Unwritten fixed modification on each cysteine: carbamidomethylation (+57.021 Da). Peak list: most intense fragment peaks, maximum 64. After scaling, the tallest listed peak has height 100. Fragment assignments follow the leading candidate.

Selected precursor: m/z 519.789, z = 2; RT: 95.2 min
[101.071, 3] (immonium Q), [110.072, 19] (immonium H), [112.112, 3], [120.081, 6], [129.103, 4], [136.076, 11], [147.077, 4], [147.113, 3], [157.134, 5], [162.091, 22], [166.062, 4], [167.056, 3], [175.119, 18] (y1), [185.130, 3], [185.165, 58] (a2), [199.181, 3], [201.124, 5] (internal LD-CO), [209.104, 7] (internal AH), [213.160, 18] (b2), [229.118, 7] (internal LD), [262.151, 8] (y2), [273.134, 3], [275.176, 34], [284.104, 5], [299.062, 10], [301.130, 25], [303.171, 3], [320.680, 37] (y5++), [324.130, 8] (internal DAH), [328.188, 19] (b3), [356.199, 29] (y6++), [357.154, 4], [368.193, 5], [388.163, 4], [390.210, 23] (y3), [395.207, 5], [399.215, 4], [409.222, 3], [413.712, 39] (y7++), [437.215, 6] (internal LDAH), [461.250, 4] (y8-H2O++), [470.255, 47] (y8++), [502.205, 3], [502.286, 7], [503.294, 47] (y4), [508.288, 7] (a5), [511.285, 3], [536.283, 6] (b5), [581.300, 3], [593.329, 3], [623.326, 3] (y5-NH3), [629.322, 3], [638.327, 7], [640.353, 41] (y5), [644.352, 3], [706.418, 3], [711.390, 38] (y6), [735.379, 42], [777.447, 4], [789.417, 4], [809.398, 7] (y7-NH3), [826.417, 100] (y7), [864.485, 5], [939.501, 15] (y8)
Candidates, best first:
1) VLDAHLQSR [near certain, 99%]
Elemental formula: C44H75N15O14; Intensity explained: 70%; Bond coverage: 8 of 8; Observed mass: 1037.563 Da; Cleavage: one end was not made by the enzyme; Residues whose order the peaks leave open: none

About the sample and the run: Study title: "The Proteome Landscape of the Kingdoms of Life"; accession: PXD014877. Recorded for this sample: organism: Gallus gallus; fraction: high-pH fraction 7. The protein sample was treated with trypsin for digestion. Fragment spectra were generated by HCD and measured on Q Exactive.